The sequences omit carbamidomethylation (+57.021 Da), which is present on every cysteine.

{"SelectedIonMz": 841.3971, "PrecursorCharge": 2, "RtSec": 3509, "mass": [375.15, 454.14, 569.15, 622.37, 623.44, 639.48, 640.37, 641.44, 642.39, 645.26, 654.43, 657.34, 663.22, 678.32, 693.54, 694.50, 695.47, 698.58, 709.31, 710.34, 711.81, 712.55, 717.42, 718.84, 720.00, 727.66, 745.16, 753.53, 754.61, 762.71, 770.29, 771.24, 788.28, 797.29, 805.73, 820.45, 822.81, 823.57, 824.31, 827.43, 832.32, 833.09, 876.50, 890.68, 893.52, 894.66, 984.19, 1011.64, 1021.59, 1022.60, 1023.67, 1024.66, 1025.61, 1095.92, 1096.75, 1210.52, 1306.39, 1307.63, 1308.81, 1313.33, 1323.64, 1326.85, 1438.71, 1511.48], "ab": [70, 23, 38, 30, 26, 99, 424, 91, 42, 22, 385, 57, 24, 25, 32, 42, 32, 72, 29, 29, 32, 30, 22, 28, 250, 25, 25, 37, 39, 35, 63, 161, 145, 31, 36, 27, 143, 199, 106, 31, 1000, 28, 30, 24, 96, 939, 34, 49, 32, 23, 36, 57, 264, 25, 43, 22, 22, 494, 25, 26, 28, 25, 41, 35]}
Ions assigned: {"698.58": "y(6)", "894.66": "y(8)", "1025.61": "y(9)", "1096.75": "y(10)", "1210.52": "y(11)", "1307.63": "y(12)", "654.43": "y(12)^2", "1438.71": "y(13)", "720.00": "y(13)^2", "375.15": "b(3)", "657.34": "b(6)", "788.28": "b(7)", "876.50": "y(8)-18", "454.14": "b(4)-18", "569.15": "b(5)-17", "639.48": "b(6)-18", "640.37": "b(6)-17", "770.29": "b(7)-18", "771.24": "b(7)-17", "832.32": "parent-18^2", "641.44": "b(6)-17 isotope", "1308.81": "y(12) isotope"}
Putative IDs:
* QDMPNAMPVSELTDK[+6.0201] (99%)
Modified residues: a heavy SILAC label on K15 | Calculated mass: 1680.7794 Da | Error: +0.1 ppm | Share of listed intensity explained: 73% | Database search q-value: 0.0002 | Protein: ADP-ribosylation factor 5 (Arf5, P84084) | Residues: 128-142 | Residues whose order the peaks leave open: Q1-D2, P8-V9, S10-K15

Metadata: Sample organism: Mus musculus. Sample details: strain: TtT/GF; material: cultured cells; silac mix: vehicle (light) and SB431542 TGFβ receptor I inhibitor (heavy); fraction: fraction 3. The peptides result from digestion with trypsin. MS instrument: LTQ Orbitrap. Fragments were measured at unit resolution, so match them within 0.5 m/z.